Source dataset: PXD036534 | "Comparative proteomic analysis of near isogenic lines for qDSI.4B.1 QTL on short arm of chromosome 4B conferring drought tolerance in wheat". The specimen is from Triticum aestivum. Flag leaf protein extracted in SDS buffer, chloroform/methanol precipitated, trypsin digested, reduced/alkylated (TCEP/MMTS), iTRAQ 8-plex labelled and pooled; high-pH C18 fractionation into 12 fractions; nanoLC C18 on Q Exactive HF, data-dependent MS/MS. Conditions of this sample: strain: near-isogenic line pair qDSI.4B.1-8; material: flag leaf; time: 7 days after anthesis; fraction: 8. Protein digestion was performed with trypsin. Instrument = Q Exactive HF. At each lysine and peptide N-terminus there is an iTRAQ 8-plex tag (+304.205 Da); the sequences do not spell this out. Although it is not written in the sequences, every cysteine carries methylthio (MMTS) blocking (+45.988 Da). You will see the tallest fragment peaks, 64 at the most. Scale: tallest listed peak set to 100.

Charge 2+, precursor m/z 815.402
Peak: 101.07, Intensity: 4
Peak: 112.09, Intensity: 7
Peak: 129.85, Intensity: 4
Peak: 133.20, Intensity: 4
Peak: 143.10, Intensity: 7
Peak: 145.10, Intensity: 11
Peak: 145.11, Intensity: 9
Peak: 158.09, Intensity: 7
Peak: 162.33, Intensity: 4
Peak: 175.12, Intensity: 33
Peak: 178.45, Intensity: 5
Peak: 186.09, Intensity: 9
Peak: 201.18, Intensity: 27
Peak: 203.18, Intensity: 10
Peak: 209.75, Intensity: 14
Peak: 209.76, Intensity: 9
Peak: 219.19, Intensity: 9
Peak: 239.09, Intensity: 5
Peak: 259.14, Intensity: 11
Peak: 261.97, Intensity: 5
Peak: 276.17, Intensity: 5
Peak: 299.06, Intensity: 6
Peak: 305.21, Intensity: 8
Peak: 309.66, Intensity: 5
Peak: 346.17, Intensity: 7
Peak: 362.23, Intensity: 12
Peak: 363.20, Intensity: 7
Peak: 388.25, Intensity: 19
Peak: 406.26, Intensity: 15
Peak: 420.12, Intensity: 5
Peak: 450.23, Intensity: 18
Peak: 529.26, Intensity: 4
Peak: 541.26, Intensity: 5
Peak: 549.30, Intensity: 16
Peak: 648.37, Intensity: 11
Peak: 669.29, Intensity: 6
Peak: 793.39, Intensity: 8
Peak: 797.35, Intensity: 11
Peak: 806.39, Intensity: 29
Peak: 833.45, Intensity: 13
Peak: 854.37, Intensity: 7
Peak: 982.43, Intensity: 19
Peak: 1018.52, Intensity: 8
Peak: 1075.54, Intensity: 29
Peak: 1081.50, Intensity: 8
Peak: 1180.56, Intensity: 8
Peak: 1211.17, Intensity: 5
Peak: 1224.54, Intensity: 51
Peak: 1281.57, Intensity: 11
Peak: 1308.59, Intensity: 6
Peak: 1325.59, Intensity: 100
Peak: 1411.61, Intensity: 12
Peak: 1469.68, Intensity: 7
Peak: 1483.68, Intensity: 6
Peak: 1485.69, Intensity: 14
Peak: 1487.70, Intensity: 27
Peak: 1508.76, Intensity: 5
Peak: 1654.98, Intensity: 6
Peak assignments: 1224.54 -> y12; 175.12 -> y1; 806.39 -> precursor-H2O²⁺; 1075.54 -> y11; 982.43 -> b7; 450.23 -> y4; 549.30 -> y5; 406.26 -> b1; 833.45 -> y8; 797.35 -> b5; 259.14 -> y2-NH3; 648.37 -> y6; 186.09 -> internal-GQ; 1081.50 -> b8; 1018.52 -> y10; 305.21 -> tag ion; 1180.56 -> b9; 112.09 -> immonium R-NH3; 363.20 -> y3; 158.09 -> y1-NH3; 854.37 -> b6; 346.17 -> y3-NH3; 669.29 -> b4; 276.17 -> y2; 101.07 -> immonium Q
Best match: TCGGQGQVVSSTR (very strong, 99%)
Molecular formula: C57[13C]7H112N21[15N]O23S2 | Calculated mass: 1628.7917 Da | Bonds covered: 12 of 12 | Order taken from the database: none